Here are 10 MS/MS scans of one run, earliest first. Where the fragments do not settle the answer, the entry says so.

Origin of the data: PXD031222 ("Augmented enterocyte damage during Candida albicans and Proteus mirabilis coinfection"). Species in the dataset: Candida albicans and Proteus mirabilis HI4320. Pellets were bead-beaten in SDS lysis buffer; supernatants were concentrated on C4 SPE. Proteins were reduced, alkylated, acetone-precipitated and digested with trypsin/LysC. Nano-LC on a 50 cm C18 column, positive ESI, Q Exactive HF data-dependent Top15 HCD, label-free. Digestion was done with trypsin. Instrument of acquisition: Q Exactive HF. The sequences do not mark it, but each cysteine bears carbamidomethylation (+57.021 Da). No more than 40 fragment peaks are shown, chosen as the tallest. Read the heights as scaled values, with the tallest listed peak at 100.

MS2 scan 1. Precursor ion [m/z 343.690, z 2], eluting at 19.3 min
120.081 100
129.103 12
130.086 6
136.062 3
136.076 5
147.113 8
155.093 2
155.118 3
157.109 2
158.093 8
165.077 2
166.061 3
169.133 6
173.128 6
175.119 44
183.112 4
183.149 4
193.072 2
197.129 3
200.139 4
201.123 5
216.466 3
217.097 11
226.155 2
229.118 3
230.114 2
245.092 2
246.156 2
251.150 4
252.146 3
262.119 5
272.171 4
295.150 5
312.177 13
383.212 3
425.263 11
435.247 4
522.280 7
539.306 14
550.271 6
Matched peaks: nothing assigned
ID: none found

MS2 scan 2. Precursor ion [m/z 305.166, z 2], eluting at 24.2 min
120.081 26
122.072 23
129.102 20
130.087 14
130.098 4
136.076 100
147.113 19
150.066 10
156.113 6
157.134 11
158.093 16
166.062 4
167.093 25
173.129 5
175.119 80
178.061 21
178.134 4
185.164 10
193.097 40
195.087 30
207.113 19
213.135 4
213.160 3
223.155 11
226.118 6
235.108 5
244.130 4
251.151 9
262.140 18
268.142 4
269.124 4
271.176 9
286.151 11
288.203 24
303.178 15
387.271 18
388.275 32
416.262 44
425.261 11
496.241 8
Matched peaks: nothing assigned
ID: no peptide assigned

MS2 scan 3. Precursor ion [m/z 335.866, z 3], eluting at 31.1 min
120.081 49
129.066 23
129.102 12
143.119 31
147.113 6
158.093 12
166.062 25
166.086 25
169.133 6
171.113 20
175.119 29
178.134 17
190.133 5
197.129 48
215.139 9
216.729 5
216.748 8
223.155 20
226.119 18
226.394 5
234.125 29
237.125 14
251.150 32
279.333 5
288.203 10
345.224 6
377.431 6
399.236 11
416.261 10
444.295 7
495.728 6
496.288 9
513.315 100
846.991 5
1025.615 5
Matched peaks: 175.119 (y1 +R) | 288.203 (y2 +I) | 345.224 (y3 +G) | 416.261 (y4 +A) | 158.093 (y1-NH3) | 399.236 (y4-NH3)
ID: KVYQAAGIR
Estimated confidence: high
Not ruled out: EILHPQLR [very low]
More than one sequence is compatible with the scan.
Modifications: none; Bond coverage: 4 of 8

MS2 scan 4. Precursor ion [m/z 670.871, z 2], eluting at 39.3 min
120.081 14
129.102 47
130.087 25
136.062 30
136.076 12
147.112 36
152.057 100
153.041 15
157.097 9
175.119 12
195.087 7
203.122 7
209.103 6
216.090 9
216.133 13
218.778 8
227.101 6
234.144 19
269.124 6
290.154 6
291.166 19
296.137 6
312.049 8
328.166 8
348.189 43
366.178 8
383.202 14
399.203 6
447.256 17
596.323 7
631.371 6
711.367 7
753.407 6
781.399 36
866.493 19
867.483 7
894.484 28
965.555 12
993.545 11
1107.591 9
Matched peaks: nothing assigned
ID: not identified

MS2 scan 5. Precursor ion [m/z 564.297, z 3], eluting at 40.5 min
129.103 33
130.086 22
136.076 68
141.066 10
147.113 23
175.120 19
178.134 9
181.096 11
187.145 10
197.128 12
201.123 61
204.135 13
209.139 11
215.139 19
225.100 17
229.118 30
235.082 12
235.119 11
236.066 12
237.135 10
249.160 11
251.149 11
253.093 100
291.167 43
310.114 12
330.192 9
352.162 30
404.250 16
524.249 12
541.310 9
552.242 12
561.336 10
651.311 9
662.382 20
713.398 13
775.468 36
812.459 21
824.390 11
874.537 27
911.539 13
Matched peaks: nothing assigned
ID: no peptide assigned

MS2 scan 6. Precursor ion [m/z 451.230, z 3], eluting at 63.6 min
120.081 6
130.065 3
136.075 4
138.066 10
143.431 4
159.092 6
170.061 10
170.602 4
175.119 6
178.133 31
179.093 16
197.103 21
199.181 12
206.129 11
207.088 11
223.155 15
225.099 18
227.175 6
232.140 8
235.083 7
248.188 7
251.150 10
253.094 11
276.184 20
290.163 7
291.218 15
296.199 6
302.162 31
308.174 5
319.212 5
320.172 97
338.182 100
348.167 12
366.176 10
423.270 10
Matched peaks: nothing assigned
ID: unidentified

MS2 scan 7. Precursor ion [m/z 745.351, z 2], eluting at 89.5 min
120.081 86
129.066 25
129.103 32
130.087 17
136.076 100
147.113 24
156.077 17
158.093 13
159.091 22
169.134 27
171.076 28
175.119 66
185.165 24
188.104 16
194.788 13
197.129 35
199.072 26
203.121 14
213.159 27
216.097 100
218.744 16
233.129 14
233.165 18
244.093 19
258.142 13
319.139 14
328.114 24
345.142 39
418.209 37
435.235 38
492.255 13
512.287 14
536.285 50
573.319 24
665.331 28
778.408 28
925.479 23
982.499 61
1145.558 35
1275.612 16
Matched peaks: nothing assigned
ID: none found

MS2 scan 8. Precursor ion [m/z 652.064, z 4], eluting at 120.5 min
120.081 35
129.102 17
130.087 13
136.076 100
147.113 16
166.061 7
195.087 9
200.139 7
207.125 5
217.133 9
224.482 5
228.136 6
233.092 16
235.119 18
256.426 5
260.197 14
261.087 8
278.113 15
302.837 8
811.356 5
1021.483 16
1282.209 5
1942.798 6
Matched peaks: nothing assigned
ID: not identified

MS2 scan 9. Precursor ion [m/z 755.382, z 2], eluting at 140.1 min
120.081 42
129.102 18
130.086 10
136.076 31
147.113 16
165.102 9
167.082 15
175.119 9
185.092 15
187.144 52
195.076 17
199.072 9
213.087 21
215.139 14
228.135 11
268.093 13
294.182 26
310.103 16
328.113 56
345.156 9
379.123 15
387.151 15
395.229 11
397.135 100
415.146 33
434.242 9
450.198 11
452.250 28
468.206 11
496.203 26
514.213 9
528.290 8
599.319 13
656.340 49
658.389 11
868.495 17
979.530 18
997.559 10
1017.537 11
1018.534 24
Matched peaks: nothing assigned
ID: unassigned

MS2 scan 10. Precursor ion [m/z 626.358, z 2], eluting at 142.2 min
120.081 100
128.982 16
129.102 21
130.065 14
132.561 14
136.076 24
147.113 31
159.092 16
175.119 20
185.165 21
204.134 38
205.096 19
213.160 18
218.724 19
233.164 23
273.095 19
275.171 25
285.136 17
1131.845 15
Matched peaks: nothing assigned
ID: unknown